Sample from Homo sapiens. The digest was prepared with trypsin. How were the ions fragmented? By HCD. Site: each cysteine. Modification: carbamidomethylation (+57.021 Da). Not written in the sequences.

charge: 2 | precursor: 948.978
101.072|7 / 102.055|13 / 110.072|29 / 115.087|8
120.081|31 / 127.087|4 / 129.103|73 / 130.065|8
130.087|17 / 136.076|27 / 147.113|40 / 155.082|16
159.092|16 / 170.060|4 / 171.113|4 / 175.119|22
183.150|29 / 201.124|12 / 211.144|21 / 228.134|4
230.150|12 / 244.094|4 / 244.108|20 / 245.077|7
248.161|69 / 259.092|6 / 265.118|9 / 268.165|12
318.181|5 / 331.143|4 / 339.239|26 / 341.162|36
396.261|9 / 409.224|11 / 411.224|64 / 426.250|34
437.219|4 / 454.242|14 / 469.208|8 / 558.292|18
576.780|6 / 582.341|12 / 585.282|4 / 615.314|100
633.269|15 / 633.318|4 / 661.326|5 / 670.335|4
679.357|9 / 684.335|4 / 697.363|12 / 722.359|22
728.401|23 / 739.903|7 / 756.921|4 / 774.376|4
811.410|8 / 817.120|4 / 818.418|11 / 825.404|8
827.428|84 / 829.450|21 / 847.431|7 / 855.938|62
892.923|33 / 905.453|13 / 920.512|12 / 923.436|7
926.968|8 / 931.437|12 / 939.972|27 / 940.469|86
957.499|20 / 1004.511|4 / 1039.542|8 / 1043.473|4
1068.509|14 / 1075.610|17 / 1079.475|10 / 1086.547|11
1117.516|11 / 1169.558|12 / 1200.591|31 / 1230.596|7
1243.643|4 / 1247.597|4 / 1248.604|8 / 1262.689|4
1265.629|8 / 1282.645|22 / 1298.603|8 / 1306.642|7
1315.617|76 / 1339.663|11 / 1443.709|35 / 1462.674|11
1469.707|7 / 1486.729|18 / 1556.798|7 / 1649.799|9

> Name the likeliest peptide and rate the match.
WGPLKDNEQTIGFYTK (99%)

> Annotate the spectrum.
101.07 (Imm-Q), 102.06 (Imm-E), 120.08 (Imm-F), 127.09 (int GP-CO), 129.10 (y1-H2O), 130.09 (y1-NH3), 136.08 (Imm-Y), 147.11 (y1), 155.08 (int GP), 159.09 (Imm-W), 171.11 (int IG), 183.15 (int PL-CO), 211.14 (int PL), 230.15 (y2-H2O), 244.09 (int NE), 244.11 (b2), 248.16 (y2), 265.12 (int YT), 268.17 (int GPL), 318.18 (int IGF), 339.24 (int PLK), 341.16 (b3), 396.26 (int GPLK), 411.22 (y3), 426.25 (a4), 454.24 (b4), 469.21 (int GFYT), 558.29 (y4), 582.34 (b5), 585.28 (b10++), 615.31 (y5), 633.32 (b11-NH3++), 661.33 (b12-H2O++), 670.34 (b12++), 679.36 (b6-H2O), 697.36 (b6), 722.36 (y12++), 728.40 (y6), 811.41 (b7), 818.42 (y14-H2O++), 825.40 (b14++), 827.43 (y14++), 829.45 (y7), 847.43 (y15-NH3++), 855.94 (y15++), 939.97 (precursor-H2O++), 957.50 (y8), 1068.51 (b9), 1086.55 (y9), 1169.56 (b10), 1200.59 (y10), 1282.65 (b11), 1315.62 (y11), 1339.66 (b12), 1443.71 (y12), 1469.71 (b13-NH3), 1486.73 (b13), 1556.80 (y13), 1649.80 (b14)

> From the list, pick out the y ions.
y1, y2, y3, y4, y5, y6, y7, y8, y9, y10, y11, y12, y13, y14 and y15.

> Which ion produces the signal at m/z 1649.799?
The signal at m/z 1649.799 is annotated b14: the first 14 residues (WGPLKDNEQTIGFY), charge 1+.

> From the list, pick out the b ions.
b2, b3, b4, b5, b6, b7, b9, b10, b11, b12, b13 and b14.